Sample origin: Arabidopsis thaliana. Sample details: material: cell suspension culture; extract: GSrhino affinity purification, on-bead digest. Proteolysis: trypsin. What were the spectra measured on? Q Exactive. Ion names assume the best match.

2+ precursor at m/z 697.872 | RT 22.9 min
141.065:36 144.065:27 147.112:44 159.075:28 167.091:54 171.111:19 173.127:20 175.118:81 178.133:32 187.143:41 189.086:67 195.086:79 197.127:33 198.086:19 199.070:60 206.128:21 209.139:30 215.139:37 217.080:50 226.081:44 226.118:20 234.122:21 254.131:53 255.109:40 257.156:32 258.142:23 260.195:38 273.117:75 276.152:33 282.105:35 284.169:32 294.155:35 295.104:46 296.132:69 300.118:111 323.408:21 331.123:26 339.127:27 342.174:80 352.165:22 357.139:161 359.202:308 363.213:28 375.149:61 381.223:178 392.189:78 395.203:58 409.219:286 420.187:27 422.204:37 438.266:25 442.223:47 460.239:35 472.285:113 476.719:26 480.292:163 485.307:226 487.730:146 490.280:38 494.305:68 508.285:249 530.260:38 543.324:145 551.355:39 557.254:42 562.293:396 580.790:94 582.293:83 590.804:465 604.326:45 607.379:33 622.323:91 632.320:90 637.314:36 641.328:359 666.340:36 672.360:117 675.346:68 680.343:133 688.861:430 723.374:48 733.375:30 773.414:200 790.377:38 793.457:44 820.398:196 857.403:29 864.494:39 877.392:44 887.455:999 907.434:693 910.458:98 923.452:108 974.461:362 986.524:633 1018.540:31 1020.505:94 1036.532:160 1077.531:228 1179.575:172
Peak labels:
y1: 175.118
y3: 359.202
y4: 472.285
y5: 543.324
y6: 672.360
y7: 773.414
y8: 887.455
y9: 986.524
y10++: 562.293
y11++: 590.804
y12++: 641.328
b2: 215.139
b4: 409.219
b5: 508.285
b6: 622.323
b7: 723.374
b9: 923.452
b10: 1036.532
y3-NH3: 342.174
y11-NH3++: 582.293
y12-H2O++: 632.320
b2-H2O: 197.127
b5-H2O: 490.280
a2: 187.143
a4: 381.223
a5: 480.292
precursor-H2O++: 688.861
internal-TG-H2O: 141.065
internal-TG: 159.075
internal-GH-CO: 167.091
internal-GH: 195.086
internal-GHV: 294.155
internal-TGH: 296.132
internal-TGHV: 395.203
Peptide call: LTGHVNTEALPSR
Assignment confidence: 0.99
Alternative assignments: n/a
Mods: none | Bonds covered: 11 of 12 | Observed mass: 1393.729 Da | Residues whose order the peaks leave open: P11-S12
Further peaks fit a co-eluting peptide: DTTGLSSENTELK, 2+, precursor 697.83. Ions: y1 147.112, b2 217.080, y2 260.195, b4 375.149, y5 604.326, y7 820.398, y8 907.434, y10 1077.531